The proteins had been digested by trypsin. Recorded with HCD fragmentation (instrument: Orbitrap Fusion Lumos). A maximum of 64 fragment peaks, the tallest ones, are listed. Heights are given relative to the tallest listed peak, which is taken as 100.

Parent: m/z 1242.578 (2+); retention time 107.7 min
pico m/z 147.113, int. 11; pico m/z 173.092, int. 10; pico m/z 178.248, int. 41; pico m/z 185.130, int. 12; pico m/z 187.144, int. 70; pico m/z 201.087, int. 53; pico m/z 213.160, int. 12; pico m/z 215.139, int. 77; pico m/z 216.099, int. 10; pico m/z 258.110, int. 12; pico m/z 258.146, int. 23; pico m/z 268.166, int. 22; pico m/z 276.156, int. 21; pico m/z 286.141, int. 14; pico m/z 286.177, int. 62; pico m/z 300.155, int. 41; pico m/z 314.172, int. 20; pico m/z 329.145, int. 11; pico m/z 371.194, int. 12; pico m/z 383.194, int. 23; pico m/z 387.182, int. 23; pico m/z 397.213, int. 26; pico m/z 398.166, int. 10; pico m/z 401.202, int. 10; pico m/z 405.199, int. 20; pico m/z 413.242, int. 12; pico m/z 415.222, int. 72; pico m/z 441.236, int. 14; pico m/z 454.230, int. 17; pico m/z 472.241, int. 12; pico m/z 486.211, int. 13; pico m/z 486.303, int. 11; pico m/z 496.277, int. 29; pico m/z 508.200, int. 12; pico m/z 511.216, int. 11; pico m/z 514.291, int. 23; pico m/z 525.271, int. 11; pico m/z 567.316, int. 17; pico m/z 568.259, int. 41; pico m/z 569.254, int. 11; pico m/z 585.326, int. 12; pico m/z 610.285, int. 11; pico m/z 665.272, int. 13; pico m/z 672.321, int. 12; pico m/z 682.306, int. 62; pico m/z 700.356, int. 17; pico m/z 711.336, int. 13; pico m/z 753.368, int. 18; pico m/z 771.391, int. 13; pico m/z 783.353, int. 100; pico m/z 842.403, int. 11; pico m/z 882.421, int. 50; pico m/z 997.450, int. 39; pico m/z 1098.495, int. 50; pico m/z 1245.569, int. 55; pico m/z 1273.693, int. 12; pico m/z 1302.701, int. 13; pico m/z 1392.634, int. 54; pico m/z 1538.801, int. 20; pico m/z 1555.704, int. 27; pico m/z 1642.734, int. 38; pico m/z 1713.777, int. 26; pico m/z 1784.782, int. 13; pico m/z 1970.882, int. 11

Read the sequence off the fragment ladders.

Precursor at m/z 1242.578 and 2+, hence neutral mass 2483.141 Da.

y series, read from the C-terminus, beginning at water plus a proton (19.018):
y1 147.113: +128.095 = K
y2 276.156: +129.043 = E
y3 405.199: +129.043 = E
y4 568.259: +163.060 = Y
y5 682.306: +114.047 = N
y6 783.353: +101.047 = T
y7 882.421: +99.068 = V
y8 997.450: +115.029 = D
y9 1098.495: +101.045 = T
y10 1245.569: +147.074 = F
y11 1392.634: +147.065 = F
y12 1555.704: +163.070 = Y
y13 1642.734: +87.030 = S
y14 1713.777: +71.043 = A
y ion 1970.882: +257.105 = possibly A + W, or E + Q
From the last y ion to the intact peptide (MH+): 513.27 = an unread stretch

b series, reading in from the N-terminus, initial value a proton (1.007):
b2 215.139: +214.132 = possibly L/I + T
b3 286.177: +71.038 = A
b4 415.222: +129.045 = E
b5 514.291: +99.069 = V
b6 585.326: +71.035 = A
b7 700.356: +115.030 = D
b8 771.391: +71.035 = A

Sequence with mass gaps: [214.132]AEVADAASYFFTDVTNYEEK.

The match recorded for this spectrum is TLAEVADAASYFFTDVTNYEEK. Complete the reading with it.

TL weighs 214.132, for the gap of 214.132.
Calculated mass 2483.138 Da; observed 2483.141 Da.

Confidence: almost certain, 99%
Peak labels: y1 147.113; y2 276.156; y3 405.199; y4 568.259; y5 682.306; y6 783.353; y7 882.421; y8 997.450; y9 1098.495; y10 1245.569; y11 1392.634; y12 1555.704; y13 1642.734; y14 1713.777; y17 1970.882; b2 215.139; b3 286.177; b4 415.222; b5 514.291; b6 585.326; b7 700.356; b8 771.391; y2-H2O 258.146; y3-H2O 387.182; y5-NH3 665.272; b3-H2O 268.166; b4-H2O 397.213; b5-H2O 496.277; b6-H2O 567.316; a2 187.144; int. AE-CO 173.092; int. LA 185.130; int. AE 201.087; int. TN 216.099; int. ADA 258.110; int. VAD 286.141; int. AEV 300.155; int. LAE 314.172; int. ADAA 329.145; int. AEVA 371.194; int. LAEV 413.242